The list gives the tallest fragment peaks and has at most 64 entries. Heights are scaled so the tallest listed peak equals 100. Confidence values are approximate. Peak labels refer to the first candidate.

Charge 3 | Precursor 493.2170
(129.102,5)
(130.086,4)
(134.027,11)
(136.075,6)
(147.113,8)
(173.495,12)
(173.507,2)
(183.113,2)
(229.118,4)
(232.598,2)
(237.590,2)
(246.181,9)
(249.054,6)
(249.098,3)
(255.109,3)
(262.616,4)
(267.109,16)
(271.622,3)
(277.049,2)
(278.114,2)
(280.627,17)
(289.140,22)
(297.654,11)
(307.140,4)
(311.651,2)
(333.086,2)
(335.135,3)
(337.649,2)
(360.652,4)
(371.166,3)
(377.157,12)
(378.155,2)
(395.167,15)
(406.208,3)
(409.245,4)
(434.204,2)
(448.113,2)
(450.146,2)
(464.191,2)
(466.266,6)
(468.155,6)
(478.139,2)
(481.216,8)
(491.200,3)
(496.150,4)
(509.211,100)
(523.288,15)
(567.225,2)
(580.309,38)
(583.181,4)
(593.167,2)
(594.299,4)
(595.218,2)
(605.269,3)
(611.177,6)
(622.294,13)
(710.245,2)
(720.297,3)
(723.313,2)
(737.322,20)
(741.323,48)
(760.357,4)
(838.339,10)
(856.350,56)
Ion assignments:
- y_1 +K, 147.113
- y_2 +V, 246.181
- y_3 +Y, 409.245
- y_4 +G, 466.266
- y_5 +G, 523.288
- y_6 +G, 580.309
- y_7 +C[Carboxymethyl], 741.323
- y_7(2+), 371.166
- y_8 +D, 856.350
- b_2 +HE, 267.109
- b_3 +Q, 395.167
- b_4 +N, 509.211
- b_4(2+), 255.109
- b_5 +I, 622.294
- b_5(2+), 311.651
- b_6 +D, 737.322
- y_1-H2O, 129.102
- y_1-NH3, 130.086
- y_8-H2O, 838.339
- b_2-H2O, 249.098
- b_3-H2O, 377.157
- b_4-H2O, 491.200
- b_5-NH3, 605.269
- b_6-NH3, 720.297
- b_6-NH3(2+), 360.652
- a_4, 481.216
- a_5, 594.299
- int ID, 229.118
- int DC[Carboxymethyl]-CO, 249.054
- int DC[Carboxymethyl], 277.049
- int GGY, 278.114
- int C[Carboxymethyl]GGG, 333.086
- int GGGY, 335.135
- imm(Y), 136.075
Interpretation: HEQNIDC[Carboxymethyl]GGGYVK - confident, 99%
Calculated mass: 1476.6303 Da
Precursor mass error: -0.8 ppm
Bond coverage: 11 of 12
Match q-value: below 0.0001
Protein match: Calreticulin (CALR, P28491)
Location: 99-111
Protein's organism: Sus scrofa
Order taken from the database: H1-E2

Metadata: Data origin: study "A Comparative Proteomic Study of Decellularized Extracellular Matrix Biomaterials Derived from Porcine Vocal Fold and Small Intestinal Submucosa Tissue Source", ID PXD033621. The sample is from Sus scrofa. The proteins underwent trypsin digestion. The peptides were measured on Orbitrap Fusion.